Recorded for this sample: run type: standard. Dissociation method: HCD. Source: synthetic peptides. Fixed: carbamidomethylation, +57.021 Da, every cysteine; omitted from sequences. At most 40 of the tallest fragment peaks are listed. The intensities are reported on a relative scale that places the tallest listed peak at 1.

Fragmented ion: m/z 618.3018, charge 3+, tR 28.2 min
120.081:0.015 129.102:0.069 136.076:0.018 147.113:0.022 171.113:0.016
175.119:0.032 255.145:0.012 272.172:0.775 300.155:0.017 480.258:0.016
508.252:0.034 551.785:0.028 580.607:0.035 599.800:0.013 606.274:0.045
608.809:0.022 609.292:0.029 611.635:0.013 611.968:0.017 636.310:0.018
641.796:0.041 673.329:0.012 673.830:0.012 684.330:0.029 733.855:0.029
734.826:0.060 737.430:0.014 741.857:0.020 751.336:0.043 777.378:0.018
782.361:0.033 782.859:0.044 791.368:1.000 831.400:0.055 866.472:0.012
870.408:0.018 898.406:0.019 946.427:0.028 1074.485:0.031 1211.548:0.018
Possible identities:
* IGEAHQDFPRLSDDPR | almost certain, 99%
Modified residues: none | Chemical formula: C79H121N25O27 | Monoisotopic mass: 1851.8864 Da | Matched intensity: 82%
Assignments: 175.119 (y1+) | 272.172 (y2+) | 551.785 (y9++) | 673.329 (y11++) | 741.857 (y12++) | 777.378 (y13++) | 870.408 (y15++) | 580.607 (y15+++) | 171.113 (b2+) | 300.155 (b3+) | 508.252 (b5+) | 636.310 (b6+) | 751.336 (b7+) | 898.406 (b8+) | 733.855 (b13++) | 791.368 (b14++) | 255.145 (y2-NH3+) | 684.330 (y6-H2O+) | 782.361 (b14-H2O++) | 782.859 (b14-NH3++) | 480.258 (a5+) | 120.081 (Imm-F) | 673.830 (y11++ 13C)